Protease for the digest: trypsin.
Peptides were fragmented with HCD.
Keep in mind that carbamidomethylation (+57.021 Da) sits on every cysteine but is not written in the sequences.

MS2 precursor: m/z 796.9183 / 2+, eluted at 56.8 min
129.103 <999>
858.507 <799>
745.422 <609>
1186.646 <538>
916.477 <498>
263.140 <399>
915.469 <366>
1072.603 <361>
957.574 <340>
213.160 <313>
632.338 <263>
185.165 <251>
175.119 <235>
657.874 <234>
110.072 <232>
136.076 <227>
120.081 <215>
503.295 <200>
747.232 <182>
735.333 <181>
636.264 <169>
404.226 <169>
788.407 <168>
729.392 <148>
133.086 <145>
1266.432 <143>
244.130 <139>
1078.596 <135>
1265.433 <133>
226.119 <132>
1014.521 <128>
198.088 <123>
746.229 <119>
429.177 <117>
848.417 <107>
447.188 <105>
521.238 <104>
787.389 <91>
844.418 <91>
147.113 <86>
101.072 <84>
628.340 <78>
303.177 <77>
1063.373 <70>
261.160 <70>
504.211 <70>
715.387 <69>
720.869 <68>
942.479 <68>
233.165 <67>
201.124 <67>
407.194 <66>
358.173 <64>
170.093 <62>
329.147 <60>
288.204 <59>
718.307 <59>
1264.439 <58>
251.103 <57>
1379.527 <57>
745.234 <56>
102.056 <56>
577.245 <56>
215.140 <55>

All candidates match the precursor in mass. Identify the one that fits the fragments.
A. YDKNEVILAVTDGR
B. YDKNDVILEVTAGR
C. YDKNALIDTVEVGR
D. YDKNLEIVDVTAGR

B, peptide YDKNDVILEVTAGR. Matched b and y ions per candidate: 7 for A, 17 for B, 7 for C and 10 for D.

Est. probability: 0.99
Assignments: 175.119 is y1 +R, 303.177 is y3 +AG, 404.226 is y4 +T, 503.295 is y5 +V, 632.338 is y6 +E, 745.422 is y7 +L, 858.507 is y8 +I, 957.574 is y9 +V, 1072.603 is y10 +D, 1186.646 is y11 +N, 657.874 is y12(2+) +K, 715.387 is y13(2+) +D, 407.194 is b3 +YDK, 521.238 is b4 +N, 636.264 is b5 +D, 735.333 is b6 +V, 848.417 is b7 +I, 504.211 is b4-NH3, 718.307 is b6-NH3, 251.103 is a2, 788.407 is precursor-NH3(2+), 185.165 is int(VI-CO), 201.124 is int(VT), 213.160 is int(VI), 244.130 is int(DK), 329.147 is int(NDV), 358.173 is int(DKN), 102.056 is immonium E, 136.076 is immonium Y